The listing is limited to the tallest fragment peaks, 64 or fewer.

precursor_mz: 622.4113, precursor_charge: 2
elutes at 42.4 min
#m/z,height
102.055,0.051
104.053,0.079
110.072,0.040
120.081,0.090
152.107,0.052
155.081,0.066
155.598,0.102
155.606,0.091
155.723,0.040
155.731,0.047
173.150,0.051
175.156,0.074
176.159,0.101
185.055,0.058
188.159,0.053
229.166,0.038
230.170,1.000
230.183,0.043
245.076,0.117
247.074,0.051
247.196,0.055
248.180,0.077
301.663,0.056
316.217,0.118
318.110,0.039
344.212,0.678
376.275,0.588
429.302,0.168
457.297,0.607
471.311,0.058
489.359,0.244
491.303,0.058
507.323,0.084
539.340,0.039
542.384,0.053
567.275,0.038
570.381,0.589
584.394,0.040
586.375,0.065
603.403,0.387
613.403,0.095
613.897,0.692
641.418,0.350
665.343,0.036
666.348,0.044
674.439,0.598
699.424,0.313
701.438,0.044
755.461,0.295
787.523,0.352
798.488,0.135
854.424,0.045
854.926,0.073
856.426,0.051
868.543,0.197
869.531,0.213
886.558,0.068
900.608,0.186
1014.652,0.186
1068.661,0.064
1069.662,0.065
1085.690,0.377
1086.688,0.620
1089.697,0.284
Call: [+229.1629]-NLLANLK[+229.1629]
How sure: 0.99
Not ruled out: -
Calculated monoisotopic mass: 1242.8066 Da
Precursor error: +1.2 ppm
Share of listed intensity explained: 62%
Cleavages seen: 6 of 6
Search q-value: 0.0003
Protein: Sec translocon accessory complex subunit YajC (yajC, A0A6P1ZHS1)
Residues: 55-61
Measured neutral mass: 1242.808 Da
Stretches of unproven order: none
Annotated peaks: 230.17 -> cleaved tag, 316.22 -> a1, 344.21 -> b1, 376.28 -> y1, 429.30 -> a2, 457.30 -> b2, 489.36 -> y2, 542.38 -> a3, 570.38 -> b3, 586.38 -> y3-NH3, 603.40 -> y3, 613.40 -> parent-H2O++, 613.90 -> parent-NH3++, 641.42 -> b4, 674.44 -> y4, 755.46 -> b5, 787.52 -> y5, 868.54 -> b6, 900.61 -> y6

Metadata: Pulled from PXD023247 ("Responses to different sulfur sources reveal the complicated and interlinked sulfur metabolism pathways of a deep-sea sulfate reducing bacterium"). The sample under study is from Oceanidesulfovibrio marinus. A sulfate-reducing bacterium isolated from deep-sea cold seep sediment was grown in sulfate-reducing medium with different added sulfur sources (sulfate, thiosulfate, sulfite, sulfide) or incubated in situ at a cold seep versus the laboratory, and its proteome was compared by TMT-labelled quantitative proteomics. The runs are high-pH reverse-phase fractions of a pooled TMT-labelled peptide mixture. Conditions of this sample: run type: fraction series; strain: CS1; material: cells. Digestion of the proteins employed trypsin. Peptides were fragmented with HCD and the spectra were recorded on Q Exactive Plus.